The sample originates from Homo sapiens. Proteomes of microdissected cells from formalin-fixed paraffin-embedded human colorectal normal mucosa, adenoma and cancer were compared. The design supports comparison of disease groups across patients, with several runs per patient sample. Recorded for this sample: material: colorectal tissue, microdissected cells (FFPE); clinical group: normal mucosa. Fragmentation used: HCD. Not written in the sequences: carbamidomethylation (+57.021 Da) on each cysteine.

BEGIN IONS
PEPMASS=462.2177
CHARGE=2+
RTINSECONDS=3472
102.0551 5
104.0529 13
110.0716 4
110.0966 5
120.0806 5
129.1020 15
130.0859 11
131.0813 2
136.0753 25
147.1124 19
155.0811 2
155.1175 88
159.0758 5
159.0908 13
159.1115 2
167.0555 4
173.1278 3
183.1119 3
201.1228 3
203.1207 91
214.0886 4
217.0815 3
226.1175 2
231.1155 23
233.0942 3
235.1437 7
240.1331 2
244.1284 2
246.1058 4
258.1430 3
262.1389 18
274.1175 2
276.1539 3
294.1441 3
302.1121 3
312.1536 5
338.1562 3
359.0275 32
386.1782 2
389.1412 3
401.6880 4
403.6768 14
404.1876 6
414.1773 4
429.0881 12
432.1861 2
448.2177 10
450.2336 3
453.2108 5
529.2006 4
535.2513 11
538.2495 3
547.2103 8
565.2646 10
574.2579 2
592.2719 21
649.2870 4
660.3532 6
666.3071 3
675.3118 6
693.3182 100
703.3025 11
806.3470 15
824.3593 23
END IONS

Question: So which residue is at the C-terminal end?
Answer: It is lysine (K).

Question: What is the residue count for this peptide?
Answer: 8 amino acid residues.

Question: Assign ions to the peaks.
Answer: 104.0529 = imm. M, 129.1020 = y1-H2O, 130.0859 = y1-NH3, 131.0813 = internal TG-CO, 147.1124 = y1, 159.0758 = internal TG, 159.0908 = imm. W, 203.1207 = a2, 231.1155 = b2, 233.0942 = internal MT, 244.1284 = y2-H2O, 246.1058 = internal TGS, 262.1389 = y2, 274.1175 = internal SW, 302.1121 = internal WD, 338.1562 = y6-H2O++, 389.1412 = internal SWD, 403.6768 = y7-H2O++, 432.1861 = internal TGSW, 448.2177 = y3, 453.2108 = parent-H2O++, 535.2513 = y4, 574.2579 = y5-H2O, 592.2719 = y5, 675.3118 = y6-H2O, 693.3182 = y6, 806.3470 = y7-H2O, 824.3593 = y7

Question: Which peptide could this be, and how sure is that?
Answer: VMTGSWDK (prob. 99%)